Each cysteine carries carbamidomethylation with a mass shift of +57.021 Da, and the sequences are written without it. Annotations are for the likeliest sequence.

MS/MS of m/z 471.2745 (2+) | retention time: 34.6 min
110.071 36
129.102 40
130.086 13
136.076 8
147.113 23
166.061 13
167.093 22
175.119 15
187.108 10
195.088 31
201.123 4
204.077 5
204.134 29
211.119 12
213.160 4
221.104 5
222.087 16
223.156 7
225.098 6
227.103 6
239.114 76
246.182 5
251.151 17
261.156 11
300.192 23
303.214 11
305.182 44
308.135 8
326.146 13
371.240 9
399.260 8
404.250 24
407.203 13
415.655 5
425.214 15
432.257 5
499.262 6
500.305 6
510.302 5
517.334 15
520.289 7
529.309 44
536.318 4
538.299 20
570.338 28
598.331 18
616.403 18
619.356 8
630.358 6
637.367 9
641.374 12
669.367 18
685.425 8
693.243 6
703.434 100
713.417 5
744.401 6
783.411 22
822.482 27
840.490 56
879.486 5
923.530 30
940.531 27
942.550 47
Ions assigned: 110.07 = imm H, 129.10 = y1-H2O, 130.09 = y1-NH3, 147.11 = y1, 187.11 = y2-NH3, 201.12 = int. VT, 204.13 = y2, 211.12 = a2, 213.16 = int. VI, 221.10 = b2-H2O, 225.10 = int. HS, 239.11 = b2, 300.19 = y6-NH3++, 305.18 = y3, 308.14 = b3-H2O, 326.15 = b3, 399.26 = int. SVIV, 404.25 = y4, 407.20 = b4-H2O, 425.21 = b4, 500.31 = y5-NH3, 510.30 = a5, 517.33 = y5, 520.29 = b5-H2O, 538.30 = b5, 616.40 = y6, 619.36 = b6-H2O, 637.37 = b6, 685.43 = y7-H2O, 703.43 = y7, 822.48 = y8-H2O, 840.49 = y8
Rank 1: THSVIVTGK
Certainty: 0.99
Next best: -
Intensity explained: 59%; Cleavages seen: 8 of 8

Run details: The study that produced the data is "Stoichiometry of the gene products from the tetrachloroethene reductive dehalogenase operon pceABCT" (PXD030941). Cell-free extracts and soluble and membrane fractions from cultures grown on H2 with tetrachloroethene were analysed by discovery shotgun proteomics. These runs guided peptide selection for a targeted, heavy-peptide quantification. Digest: trypsin. Measured on Orbitrap Exploris 480.